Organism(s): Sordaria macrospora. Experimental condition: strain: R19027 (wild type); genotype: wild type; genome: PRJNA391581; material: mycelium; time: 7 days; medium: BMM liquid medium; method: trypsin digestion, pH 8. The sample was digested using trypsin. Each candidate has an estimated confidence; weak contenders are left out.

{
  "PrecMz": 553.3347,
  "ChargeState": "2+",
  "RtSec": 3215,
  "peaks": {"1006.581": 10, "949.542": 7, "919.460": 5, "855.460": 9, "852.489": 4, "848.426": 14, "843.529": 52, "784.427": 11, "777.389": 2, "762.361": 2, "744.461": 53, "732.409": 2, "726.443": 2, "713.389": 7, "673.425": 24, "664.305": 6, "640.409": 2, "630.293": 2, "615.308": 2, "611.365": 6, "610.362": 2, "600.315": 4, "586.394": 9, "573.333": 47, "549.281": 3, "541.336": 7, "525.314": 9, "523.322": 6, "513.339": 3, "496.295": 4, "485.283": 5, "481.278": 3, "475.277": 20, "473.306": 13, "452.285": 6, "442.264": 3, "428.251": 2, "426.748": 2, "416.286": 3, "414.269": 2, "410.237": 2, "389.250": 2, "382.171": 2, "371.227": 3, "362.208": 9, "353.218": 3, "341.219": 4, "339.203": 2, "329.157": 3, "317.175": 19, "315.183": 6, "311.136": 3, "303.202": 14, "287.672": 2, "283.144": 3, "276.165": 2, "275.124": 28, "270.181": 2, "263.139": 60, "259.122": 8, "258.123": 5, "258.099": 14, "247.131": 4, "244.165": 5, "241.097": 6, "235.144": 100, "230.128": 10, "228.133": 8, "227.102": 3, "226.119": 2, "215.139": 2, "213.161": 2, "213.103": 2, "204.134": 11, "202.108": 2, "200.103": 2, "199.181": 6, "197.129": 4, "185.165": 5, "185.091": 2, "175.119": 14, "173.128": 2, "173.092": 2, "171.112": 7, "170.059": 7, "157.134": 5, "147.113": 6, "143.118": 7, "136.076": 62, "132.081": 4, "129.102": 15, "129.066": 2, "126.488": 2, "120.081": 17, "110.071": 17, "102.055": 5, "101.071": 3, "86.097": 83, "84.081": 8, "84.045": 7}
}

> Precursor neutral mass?
1104.655 Da, the result of (m/z minus 1.00728) times 2.

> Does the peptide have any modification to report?
None to report.

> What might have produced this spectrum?
VYVASLGLVGK (0.99)

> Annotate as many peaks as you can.
m/z 84.08: K-NH3 immonium
m/z 86.10: L/I immonium
m/z 129.10: y1-H2O
m/z 136.08: Y immonium
m/z 143.12: internal VA-CO
m/z 147.11: y1
m/z 171.11: internal VA
m/z 185.17: internal LV-CO
m/z 204.13: y2
m/z 213.16: internal LV
m/z 235.14: a2
m/z 263.14: b2
m/z 270.18: internal GLV
m/z 303.20: y3
m/z 362.21: b3
m/z 371.23: internal VASL
m/z 416.29: y4
m/z 473.31: y5
m/z 586.39: y6
m/z 673.43: y7
m/z 726.44: y8-H2O
m/z 744.46: y8
m/z 843.53: y9
m/z 1006.58: y10

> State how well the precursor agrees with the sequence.
We calculate m/z 553.3344, so the error is +0.5 ppm.

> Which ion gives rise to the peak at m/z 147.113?
The peak at m/z 147.113 is assigned to y1, which represents the last residue (K), charge 1+.